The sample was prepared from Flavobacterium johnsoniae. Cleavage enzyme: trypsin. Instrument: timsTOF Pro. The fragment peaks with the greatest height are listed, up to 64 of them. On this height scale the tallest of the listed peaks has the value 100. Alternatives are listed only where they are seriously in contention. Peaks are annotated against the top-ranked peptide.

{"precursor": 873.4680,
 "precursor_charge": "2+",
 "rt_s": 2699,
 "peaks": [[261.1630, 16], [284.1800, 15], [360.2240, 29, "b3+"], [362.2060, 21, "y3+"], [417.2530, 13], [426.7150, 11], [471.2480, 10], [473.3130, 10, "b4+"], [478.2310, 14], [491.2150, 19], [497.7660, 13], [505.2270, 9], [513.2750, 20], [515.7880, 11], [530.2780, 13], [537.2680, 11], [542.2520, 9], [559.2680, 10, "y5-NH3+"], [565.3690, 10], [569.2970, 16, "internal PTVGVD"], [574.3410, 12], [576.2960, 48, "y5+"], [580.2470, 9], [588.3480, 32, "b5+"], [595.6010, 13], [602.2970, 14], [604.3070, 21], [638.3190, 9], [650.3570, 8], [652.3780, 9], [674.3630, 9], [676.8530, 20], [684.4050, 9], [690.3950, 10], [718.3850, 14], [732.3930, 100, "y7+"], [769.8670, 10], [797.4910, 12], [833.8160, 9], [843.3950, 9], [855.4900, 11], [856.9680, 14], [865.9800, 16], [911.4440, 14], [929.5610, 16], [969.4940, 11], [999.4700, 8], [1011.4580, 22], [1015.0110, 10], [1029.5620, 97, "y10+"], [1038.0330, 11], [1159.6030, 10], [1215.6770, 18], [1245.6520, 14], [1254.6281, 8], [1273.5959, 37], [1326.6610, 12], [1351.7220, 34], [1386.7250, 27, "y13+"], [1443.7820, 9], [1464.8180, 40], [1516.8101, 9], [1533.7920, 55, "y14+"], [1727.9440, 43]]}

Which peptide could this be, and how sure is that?
VLFLDEPTVGVDVQSK
Certainty: confident
Alternatives: none

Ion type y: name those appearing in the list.
y3, y5, y7, y10, y13 and y14.